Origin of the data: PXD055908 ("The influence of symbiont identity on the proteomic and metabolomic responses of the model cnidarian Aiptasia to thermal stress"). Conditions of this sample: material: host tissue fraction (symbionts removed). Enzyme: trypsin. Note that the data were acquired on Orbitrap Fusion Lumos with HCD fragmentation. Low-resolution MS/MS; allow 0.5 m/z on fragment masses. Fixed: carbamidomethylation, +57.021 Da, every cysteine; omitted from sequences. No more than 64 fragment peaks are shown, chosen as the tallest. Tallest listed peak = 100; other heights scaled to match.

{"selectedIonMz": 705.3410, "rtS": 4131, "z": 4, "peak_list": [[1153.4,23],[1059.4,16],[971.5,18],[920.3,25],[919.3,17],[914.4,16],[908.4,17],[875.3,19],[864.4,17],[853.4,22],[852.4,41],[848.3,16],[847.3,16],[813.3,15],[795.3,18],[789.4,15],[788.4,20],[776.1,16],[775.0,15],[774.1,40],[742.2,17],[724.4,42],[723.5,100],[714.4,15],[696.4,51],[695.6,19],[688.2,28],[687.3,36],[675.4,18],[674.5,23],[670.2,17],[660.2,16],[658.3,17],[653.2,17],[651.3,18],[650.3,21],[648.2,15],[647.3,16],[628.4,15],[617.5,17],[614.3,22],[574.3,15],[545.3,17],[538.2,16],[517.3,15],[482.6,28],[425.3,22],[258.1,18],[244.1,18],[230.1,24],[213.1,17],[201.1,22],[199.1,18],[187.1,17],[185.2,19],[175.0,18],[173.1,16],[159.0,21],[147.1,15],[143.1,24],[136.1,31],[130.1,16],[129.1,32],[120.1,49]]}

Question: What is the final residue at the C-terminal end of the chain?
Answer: Residue: arginine (R).

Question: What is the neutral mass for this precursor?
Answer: That works out to 2817.335 Da: (m/z − 1.00728) × 4.

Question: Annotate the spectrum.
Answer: 175.0 -> y1 +R, 425.3 -> y3 +HI, 213.1 -> y3²⁺, 538.2 -> y4 +I, 788.4 -> y6 +HL, 723.5 -> y12²⁺, 774.1 -> y13²⁺ +T, 847.3 -> y14²⁺ +F, 687.3 -> b12²⁺, 647.3 -> b6-NH3, 120.1 -> imm. F

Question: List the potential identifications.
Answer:
1) LNSDM(+15.99)SLTCSFTPCETGIHLIHIR (firm)

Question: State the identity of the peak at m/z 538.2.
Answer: The ion at m/z 538.2 is y4, corresponding to the last 4 residues (IHIR), charge 1+.

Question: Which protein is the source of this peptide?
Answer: Calponin-homology (CH) domain-containing protein (A0A913WYH0), residues 2247 to 2270.

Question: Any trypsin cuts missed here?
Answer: Missed cleavages: none.